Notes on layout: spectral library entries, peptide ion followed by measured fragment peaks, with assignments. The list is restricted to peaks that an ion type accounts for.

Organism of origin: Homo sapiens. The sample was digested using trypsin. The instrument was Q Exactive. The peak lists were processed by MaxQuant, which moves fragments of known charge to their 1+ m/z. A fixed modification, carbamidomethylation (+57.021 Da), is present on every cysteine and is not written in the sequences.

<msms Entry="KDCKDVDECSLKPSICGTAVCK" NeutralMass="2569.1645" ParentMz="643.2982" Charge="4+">
<peak_mz>185.092 201.123 226.119 244.130 245.077 289.135 307.143 398.180 406.211 431.192 477.247 537.767 578.298 635.319 675.789 739.829 795.348 831.872 888.416 953.462 990.420 1074.509 1092.513 1220.615 1350.548 1420.727 1580.762</peak_mz>
<rel_int>99 91 88 81 81 259 1000 86 285 318 365 96 86 719 91 252 736 80 100 97 88 352 927 278 77 143 170</rel_int>
<label>"int PS" "int SL" "b2-H2O" "b2" "int DE" "y2-H2O" "y2" "y7^2" "y3" "b7^2" "y4" "y10-H2O^2" "y5" "y6" "b11^2" "b12^2" "y7" "b14^2" "b15^2" "y17-H2O^2" "b8" "y10-H2O" "y10" "y11" "b11" "y13" "y14"</label>
</msms>
P(correct): 0.99